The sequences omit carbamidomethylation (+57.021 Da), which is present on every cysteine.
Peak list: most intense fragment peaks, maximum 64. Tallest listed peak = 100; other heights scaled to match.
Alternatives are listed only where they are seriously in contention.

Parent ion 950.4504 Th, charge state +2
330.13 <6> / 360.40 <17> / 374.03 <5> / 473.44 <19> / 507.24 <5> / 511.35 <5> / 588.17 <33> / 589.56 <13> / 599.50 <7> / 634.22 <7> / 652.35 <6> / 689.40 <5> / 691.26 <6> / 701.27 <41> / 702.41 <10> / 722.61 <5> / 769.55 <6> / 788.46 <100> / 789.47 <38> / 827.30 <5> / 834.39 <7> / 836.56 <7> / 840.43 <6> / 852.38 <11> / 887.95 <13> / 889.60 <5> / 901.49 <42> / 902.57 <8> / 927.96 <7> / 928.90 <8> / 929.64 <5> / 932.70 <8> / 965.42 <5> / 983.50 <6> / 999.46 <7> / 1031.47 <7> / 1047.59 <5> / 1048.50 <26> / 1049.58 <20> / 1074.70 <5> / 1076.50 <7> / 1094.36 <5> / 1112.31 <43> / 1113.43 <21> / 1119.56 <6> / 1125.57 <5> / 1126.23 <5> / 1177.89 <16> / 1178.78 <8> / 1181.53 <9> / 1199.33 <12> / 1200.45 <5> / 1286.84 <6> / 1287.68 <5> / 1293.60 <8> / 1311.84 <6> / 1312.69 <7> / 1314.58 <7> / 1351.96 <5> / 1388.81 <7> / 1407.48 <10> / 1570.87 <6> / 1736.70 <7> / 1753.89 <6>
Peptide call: AEEYDDEFLSLDLNVK 0.99
Formula: C84H126N18O32 | Precursor mass error: +4.0 ppm | From protein: Gamma-glutamyl phosphate reductase (proA, Q8X7N4) | Residues: 306-321
Explained peaks: 360.40 (y(3)), 473.44 (y(4)), 588.17 (y(5)), 701.27 (y(6)), 788.46 (y(7)), 901.49 (y(8)), 1048.50 (y(9)), 1177.89 (y(10)), 589.56 (y(10)^2+), 1407.48 (y(12)), 1570.87 (y(13)), 330.13 (b(3)), 852.38 (b(7)), 999.46 (b(8)), 1112.31 (b(9)), 1199.33 (b(10)), 1753.89 (b(15)), 1031.47 (y(9)-NH3), 834.39 (b(7)-H2O), 1094.36 (b(9)-H2O), 1181.53 (b(10)-H2O), 1736.70 (b(15)-NH3), 702.41 (y(6) M+1), 789.47 (y(7) M+1), 902.57 (y(8) M+1), 1049.58 (y(9) M+1), 1113.43 (b(9) M+1), 1178.78 (y(10) M+1), 1200.45 (b(10) M+1)

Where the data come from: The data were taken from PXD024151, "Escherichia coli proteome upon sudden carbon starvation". The sample was sourced from Escherichia coli. Sample details: material: cells. Enzyme: trypsin. The instrument was LTQ Orbitrap Elite, and the fragmentation method was CID. Fragment masses are of low resolution, good to about 0.5 m/z.